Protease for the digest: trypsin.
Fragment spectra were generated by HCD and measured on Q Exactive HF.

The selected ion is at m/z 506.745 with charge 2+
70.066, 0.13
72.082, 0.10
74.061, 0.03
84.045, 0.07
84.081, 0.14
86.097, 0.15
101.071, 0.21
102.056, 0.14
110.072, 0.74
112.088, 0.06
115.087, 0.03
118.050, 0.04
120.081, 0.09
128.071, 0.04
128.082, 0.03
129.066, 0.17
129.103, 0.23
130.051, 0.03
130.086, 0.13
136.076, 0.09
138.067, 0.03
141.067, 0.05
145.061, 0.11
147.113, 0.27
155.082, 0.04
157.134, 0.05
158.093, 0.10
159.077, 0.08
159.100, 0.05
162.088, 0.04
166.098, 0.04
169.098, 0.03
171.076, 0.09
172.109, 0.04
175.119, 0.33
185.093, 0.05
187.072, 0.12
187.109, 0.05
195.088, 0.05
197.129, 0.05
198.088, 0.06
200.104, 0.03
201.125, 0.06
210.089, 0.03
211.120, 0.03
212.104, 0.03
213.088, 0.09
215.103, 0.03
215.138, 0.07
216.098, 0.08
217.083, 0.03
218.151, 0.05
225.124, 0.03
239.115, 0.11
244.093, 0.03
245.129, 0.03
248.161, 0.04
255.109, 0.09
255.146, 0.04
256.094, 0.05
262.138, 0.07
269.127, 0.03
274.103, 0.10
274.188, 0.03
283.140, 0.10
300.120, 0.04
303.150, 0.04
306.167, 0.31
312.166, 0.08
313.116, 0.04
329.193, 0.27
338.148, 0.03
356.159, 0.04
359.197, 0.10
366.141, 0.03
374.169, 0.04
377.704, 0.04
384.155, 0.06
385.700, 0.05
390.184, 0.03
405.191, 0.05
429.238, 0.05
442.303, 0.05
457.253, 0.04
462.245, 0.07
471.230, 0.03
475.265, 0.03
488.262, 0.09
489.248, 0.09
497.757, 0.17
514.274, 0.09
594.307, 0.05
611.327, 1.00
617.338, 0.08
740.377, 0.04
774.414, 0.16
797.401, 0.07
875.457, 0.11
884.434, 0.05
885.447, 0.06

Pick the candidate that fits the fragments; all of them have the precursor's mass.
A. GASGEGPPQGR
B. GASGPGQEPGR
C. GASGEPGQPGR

The answer is C, GASGEPGQPGR.

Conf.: 99%
Fragment annotation:
175.119	y1
329.193	y3
457.253	y4
514.274	y5
611.327	y6
306.167	y6(2+)
740.377	y7
797.401	y8
884.434	y9
129.066	b2
216.098	b3
158.093	y1-NH3
312.166	y3-NH3
594.307	y6-NH3
198.088	b3-H2O
255.109	b4-H2O
384.155	b5-H2O
101.071	a2
256.094	int(SGE-H2O)
274.103	int(SGE)
283.140	int(PGQ)
70.066	imm(P)
84.045	imm(E-H2O)
102.056	imm(E)
112.088	imm(R-NH3)